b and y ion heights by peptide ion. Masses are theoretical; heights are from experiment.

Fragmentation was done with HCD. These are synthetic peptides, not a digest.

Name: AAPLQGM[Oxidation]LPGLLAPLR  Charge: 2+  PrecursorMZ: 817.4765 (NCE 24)
'143.08' '1' b2
'175.12' '1' y1
'240.13' '3' b3
'288.20' '1' y2
'353.22' '2' b4
'385.26' '8' y3
'418.77' '1' y8^2
'456.29' '6' y4
'481.28' '3' b5
'538.30' '1' b6
'569.38' '2' y5
'641.37' '4' y12^2
'682.46' '1' y6
'685.33' '2' b7
'697.91' '1' y13^2
'739.48' '1' y7
'746.44' '100' y14^2
'781.96' '2' y15^2
'798.42' '7' b8
'836.54' '18' y8
'895.47' '1' b9
'949.62' '3' y9
'952.49' '1' b10
'1065.58' '1' b11
'1096.65' '1' y10
'1153.68' '8' y11
'1178.66' '1' b12
'1249.70' '2' b13
'1281.73' '3' y12
'1394.82' '1' y13
'1459.83' '1' b15
'1491.87' '1' y14

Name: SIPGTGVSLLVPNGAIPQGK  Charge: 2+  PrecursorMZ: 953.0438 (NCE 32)
'147.11' '6' y1
'201.12' '4' b2
'204.13' '8' y2
'429.25' '100' y4
'542.33' '5' y5
'612.34' '11' b7
'725.42' '13' y15^2
'784.43' '3' y8
'812.45' '3' b9
'852.99' '4' y18^2
'881.48' '48' y9
'980.55' '12' y10
'1093.64' '7' y11
'1293.75' '11' y13

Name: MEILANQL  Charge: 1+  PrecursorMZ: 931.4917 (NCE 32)
'132.10' '1' y1
'260.16' '11' y2
'261.09' '100' b2
'374.17' '81' b3
'487.26' '16' b4
'558.30' '11' b5
'672.34' '6' b6
'800.40' '6' b7

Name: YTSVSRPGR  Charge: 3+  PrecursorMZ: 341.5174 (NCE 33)
'165.10' '1' y3^2
'175.12' '21' y1
'232.14' '2' y2
'243.15' '3' y4^2
'265.12' '2' b2
'286.67' '13' y5^2
'329.19' '46' y3
'336.20' '15' y6^2
'379.72' '95' y7^2
'430.24' '100' y8^2
'485.29' '1' y4
'572.33' '6' y5
'671.39' '2' y6
'758.43' '1' y7

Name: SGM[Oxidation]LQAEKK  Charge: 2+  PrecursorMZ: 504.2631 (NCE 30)
'145.06' '16' b2
'147.11' '100' y1
'275.21' '68' y2
'292.10' '67' b3
'404.25' '9' y3
'405.18' '21' b4
'432.24' '55' y7^2
'460.75' '31' y8^2
'475.29' '59' y4
'603.35' '58' y5
'716.43' '78' y6
'733.32' '8' b7
'863.47' '7' y7

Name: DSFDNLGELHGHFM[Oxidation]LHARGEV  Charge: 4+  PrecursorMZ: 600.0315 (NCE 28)
'118.09' '10' y1
'203.07' '36' b2
'334.68' '4' y6^2
'350.13' '4' b3
'391.22' '2' y7^2
'460.25' '2' y4
'464.74' '2' y8^2
'465.16' '4' b4
'469.56' '10' y12^3
'507.26' '13' y13^3
'531.29' '8' y5
'538.27' '8' y9^2
'550.27' '6' y14^3
'569.28' '79' y15^3
'606.80' '6' y10^2
'606.97' '38' y16^3
'635.31' '23' y11^2
'644.99' '44' y17^3
'668.35' '10' y6
'683.33' '100' y18^3
'703.84' '24' y12^2
'732.35' '51' y19^3
'760.38' '15' y13^2
'781.43' '6' y7
'824.90' '5' y14^2
'853.41' '55' y15^2
'909.96' '9' y16^2
'928.47' '2' y8
'966.98' '5' y17^2
'1024.49' '3' y18^2
'1075.54' '2' y9

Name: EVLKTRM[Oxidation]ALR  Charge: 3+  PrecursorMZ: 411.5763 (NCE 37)
'175.12' '100' y1
'229.12' '17' b2
'288.20' '10' y2
'331.69' '3' y5^2
'342.20' '5' b3
'359.24' '36' y3
'382.22' '44' y6^2
'437.74' '18' b7^2
'446.26' '60' y7^2
'502.81' '63' y8^2
'506.28' '8' y4
'552.34' '8' y9^2
'874.48' '1' b7